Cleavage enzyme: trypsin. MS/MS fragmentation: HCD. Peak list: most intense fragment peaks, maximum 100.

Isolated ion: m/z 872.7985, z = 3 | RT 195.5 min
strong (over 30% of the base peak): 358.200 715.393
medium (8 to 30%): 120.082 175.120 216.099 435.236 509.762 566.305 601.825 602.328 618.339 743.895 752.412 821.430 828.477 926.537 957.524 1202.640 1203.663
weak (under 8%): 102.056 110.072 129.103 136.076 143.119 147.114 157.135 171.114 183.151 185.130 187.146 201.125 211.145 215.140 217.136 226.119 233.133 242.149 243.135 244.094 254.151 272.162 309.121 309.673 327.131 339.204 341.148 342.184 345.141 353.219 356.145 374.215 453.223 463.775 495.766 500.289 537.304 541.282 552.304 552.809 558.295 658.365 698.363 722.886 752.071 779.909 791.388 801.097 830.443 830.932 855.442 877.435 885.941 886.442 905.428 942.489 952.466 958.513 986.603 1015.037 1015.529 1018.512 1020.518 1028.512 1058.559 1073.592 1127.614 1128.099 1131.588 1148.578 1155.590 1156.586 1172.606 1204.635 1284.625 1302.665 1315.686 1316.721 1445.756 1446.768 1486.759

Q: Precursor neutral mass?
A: 2615.374 Da, found by subtracting 1.00728 from the m/z and multiplying the difference by 3.

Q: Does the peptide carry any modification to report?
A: No modifications to list.

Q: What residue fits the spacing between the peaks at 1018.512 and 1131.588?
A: The interval measures 113.076 and matches leucine or isoleucine (L/I), residue mass 113.084.

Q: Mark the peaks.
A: 175.12 y1; 374.22 y3; 618.34 y5; 309.67 y5 2+; 715.39 y6; 358.20 y6 2+; 828.48 y7; 957.52 y8; 1058.56 y9; 1172.61 y10; 435.24 b4; 791.39 b7; 905.43 b8; 453.22 b8 2+; 1018.51 b9; 509.76 b9 2+; 1131.59 b10; 566.31 b10 2+; 1202.64 b11; 601.83 b11 2+; 658.37 b12 2+; 722.89 b13 2+; 779.91 b14 2+; 830.44 b15 2+; 698.36 y6-NH3; 1155.59 y10-NH3; 1284.63 y11-NH3; 821.43 b15-H2O 2+; 885.94 b16-H2O 2+; 886.44 b16-NH3 2+; 942.49 b17-H2O 2+; 877.44 a8; 157.14 int. LA-CO; 183.15 int. IP-CO; 185.13 int. LA; 201.13 int. SL; 211.15 int. IP; 215.14 int. LE-CO; 216.10 int. NT; 226.12 int. PQ; 243.14 int. LE; 244.09 int. EN; 327.13 int. ENT-H2O; 342.18 int. PPF; 345.14 int. ENT; 541.28 int. PPFAQ; 102.06 immonium E; 110.07 immonium H; 120.08 immonium F; 602.33 b11 2+ 13C; 1156.59 y10-NH3 13C

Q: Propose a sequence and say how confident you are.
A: PSLHPQMNLLALENTEIPPFAQR (prob. 0.99)